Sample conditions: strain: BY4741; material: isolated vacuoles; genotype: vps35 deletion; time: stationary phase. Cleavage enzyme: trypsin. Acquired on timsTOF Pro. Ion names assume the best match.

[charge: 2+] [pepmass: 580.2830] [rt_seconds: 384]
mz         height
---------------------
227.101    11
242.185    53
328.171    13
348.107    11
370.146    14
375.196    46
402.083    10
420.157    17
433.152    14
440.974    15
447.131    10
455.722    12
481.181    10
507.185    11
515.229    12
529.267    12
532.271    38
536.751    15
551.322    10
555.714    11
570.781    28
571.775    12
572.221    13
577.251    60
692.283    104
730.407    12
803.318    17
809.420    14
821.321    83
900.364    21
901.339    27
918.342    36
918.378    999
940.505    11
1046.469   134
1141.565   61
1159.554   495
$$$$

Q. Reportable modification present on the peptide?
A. Nope.

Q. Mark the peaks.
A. 227.101 -> int. PE, 242.185 -> b2+, 375.196 -> y3+, 447.131 -> int. EDSD, 515.229 -> y9-NH3++, 571.775 -> precursor-NH3++, 577.251 -> y5+, 692.283 -> y6+, 803.318 -> y7-H2O+, 821.321 -> y7+, 900.364 -> y8-H2O+, 901.339 -> y8-NH3+, 918.378 -> y8+, 1046.469 -> y9+, 1159.554 -> precursor+

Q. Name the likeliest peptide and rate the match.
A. LKPEDSDAER
Certainty: 99%

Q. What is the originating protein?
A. Inhibitory regulator protein IRA2 (IRA2, P19158), residues 1786 to 1795.

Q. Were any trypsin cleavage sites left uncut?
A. No, none.

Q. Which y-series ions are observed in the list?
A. y3, y5, y6, y7, y8 and y9.

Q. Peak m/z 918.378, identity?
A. The ion y8+ gives the peak at m/z 918.378; it corresponds to the last 8 residues (PEDSDAER), charge 1+.